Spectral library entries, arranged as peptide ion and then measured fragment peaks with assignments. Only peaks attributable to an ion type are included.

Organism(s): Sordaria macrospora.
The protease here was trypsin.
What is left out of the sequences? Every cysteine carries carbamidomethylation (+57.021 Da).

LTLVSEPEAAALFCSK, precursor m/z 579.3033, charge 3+
120.080   9% <F immonium>
129.102   4% <y1-H2O>
133.043   5% <C(cam) immonium>
143.081   7% <int AA>
147.113   3% <y1>
157.134   8% <int AL-CO>
169.096   2% <int VS-H2O>
185.128   4% <int AL>
185.164   11% <int LV-CO>
187.108   2% <int VS>
187.144   25% <a2>
197.129   11% <b2-H2O>
199.108   15% <int EP-CO>
213.160   7% <int LV>
214.119   4% <int AAA>
215.139   31% <b2>
217.081   3% <int SE>
227.102   30% <int EP>
233.165   5% <int LF-CO>
234.144   18% <y2>
248.072   2% <int CS>
256.165   3% <int AAL>
261.160   3% <int LF>
298.140   18% <int PEA>
308.107   5% <int FC>
310.212   28% <b3-H2O>
314.135   2% <int SEP>
314.207   4% <int TLV>
316.152   3% <int VSE>
327.667   3% <y5 2+>
328.222   8% <b3>
369.178   5% <int PEAA>
376.164   4% <y3-H2O>
394.175   41% <y3>
395.138   2% <int FCS>
413.203   9% <int VSEP>
421.189   5% <int LFC>
427.292   10% <b4>
429.234   3% <int LVSE>
440.215   5% <int PEAAA>
443.174   2% <int SEPE>
496.310   3% <b5-H2O>
514.327   3% <b5>
541.244   100% <y4>
547.268   10% <y10 2+>
553.297   2% <int PEAAAL>
625.356   25% <b6-H2O>
643.366   17% <b6>
654.328   74% <y5>
725.364   90% <y6>
796.402   48% <y7>
851.442   4% <b8-H2O>
867.439   50% <y8>
869.458   16% <b8>
922.483   6% <b9-H2O>
993.519   2% <b10-H2O>
996.484   11% <y9>
1011.545   2% <b10>
1082.583   2% <b11>
1093.533   26% <y10>
1309.601   9% <y12>
Chance of being right: 0.99

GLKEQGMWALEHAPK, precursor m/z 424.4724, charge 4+
129.102   45% <y1-H2O>
130.086   8% <y1-NH3>
143.118   65% <a2>
147.113   11% <y1>
157.133   12% <int AL-CO>
159.091   100% <W immonium>
169.097   2% <int AP>
171.113   10% <b2>
185.128   6% <int AL>
209.103   13% <int HA>
226.154   10% <y2-H2O>
226.634   3% <y4 2+>
230.129   15% <int WA-CO>
244.165   34% <y2>
258.122   7% <int WA>
267.108   7% <int EH>
290.131   8% <int MW-CO>
297.118   4% <int EQG-H2O>
315.129   3% <int EQG>
315.202   18% <y3>
318.128   2% <int MW>
320.133   2% <int EHA-H2O>
338.146   15% <int EHA>
347.696   6% <y6 2+>
362.182   2% <int LEH-H2O>
375.150   2% <int GMW>
380.191   13% <int LEH>
386.199   3% <int KEQ>
410.239   9% <b4-H2O>
428.248   7% <b4>
443.225   13% <int KEQG>
451.230   23% <int ALEH>
452.262   15% <y4>
467.742   24% <y8-NH3 2+>
563.295   6% <y5-H2O>
581.302   29% <y5>
595.319   5% <b6-H2O>
596.304   9% <b6-NH3>
613.328   23% <b6>
676.382   2% <y6-H2O>
694.386   49% <y6>
744.374   3% <b7>
765.427   73% <y7>
951.500   22% <y8>
Chance of being right: 0.99

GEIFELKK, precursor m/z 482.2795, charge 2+
84.044   3% <E-H2O immonium>
84.081   11% <K-NH3 immonium>
86.097   100% <L/I immonium>
101.108   1% <K immonium>
102.055   5% <E immonium>
120.081   9% <F immonium>
129.102   34% <y1-H2O>
130.086   8% <y1-NH3>
147.113   14% <y1>
159.076   37% <a2>
187.071   42% <b2>
215.139   3% <int EI-CO>
233.164   9% <int IF-CO>
242.186   15% <int LK>
243.135   1% <int EI>
249.125   1% <int FE-CO>
257.197   3% <y2-H2O>
261.159   8% <int IF>
272.161   3% <a3>
275.208   14% <y2>
277.118   13% <int FE>
300.154   10% <b3>
332.707   1% <y5 2+>
388.292   14% <y3>
389.246   8% <y6 2+>
390.201   16% <int EIF>
444.762   4% <y7-H2O 2+>
499.326   6% <y4-H2O>
503.289   2% <int IFEL>
517.334   18% <y4>
576.266   1% <b5>
646.393   2% <y5-H2O>
664.405   51% <y5>
777.486   23% <y6>
Chance of being right: 0.99

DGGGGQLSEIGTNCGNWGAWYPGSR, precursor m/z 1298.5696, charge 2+
186.087   2% <int GQ>
243.109   2% <int GGQ>
262.151   1% <y2>
287.098   3% <b4>
319.172   4% <y3>
326.111   2% <b5-H2O>
344.120   1% <b5>
356.193   2% <int GGQL>
399.199   5% <y4-NH3>
416.225   100% <y4>
454.165   3% <b6-H2O>
455.156   3% <b6-NH3>
472.179   8% <b6>
557.269   2% <a7>
562.261   1% <y5-NH3>
567.256   4% <b7-H2O>
579.288   42% <y5>
585.261   11% <b7>
654.287   3% <b8-H2O>
672.290   5% <b8>
765.369   22% <y6>
783.326   12% <b9-H2O>
801.337   8% <b9>
836.407   10% <y7>
893.428   24% <y8>
896.414   4% <b10-H2O>
914.418   6% <b10>
1079.506   13% <y9>
1250.572   11% <y11>
1410.597   11% <y12>
1524.644   13% <y13>
1625.691   8% <y14>
1664.686   1% <y15-H2O>
1682.715   53% <y15>
1778.755   2% <y16-NH3>
1924.839   10% <y17>
1993.843   3% <y18-H2O>
2011.880   22% <y18>
Chance of being right: 0.99

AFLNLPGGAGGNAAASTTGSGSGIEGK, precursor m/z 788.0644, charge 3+
186.125   11% <y2-H2O>
191.118   23% <a2>
204.134   36% <y2>
219.113   68% <b2>
283.140   9% <int PGGA>
315.167   23% <y3-H2O>
332.197   17% <b3>
375.202   12% <int FLN>
446.240   58% <b4>
503.284   20% <y5>
531.327   13% <a5>
542.297   17% <b5-NH3>
559.326   67% <b5>
647.330   47% <y7>
724.334   25% <y17-NH3 2+>
734.362   17% <y8>
791.391   100% <y9>
892.436   61% <y10>
993.480   38% <y11>
1080.512   100% <y12>
1151.537   19% <y13>
1152.540   21% <y13 isotope>
Chance of being right: 0.90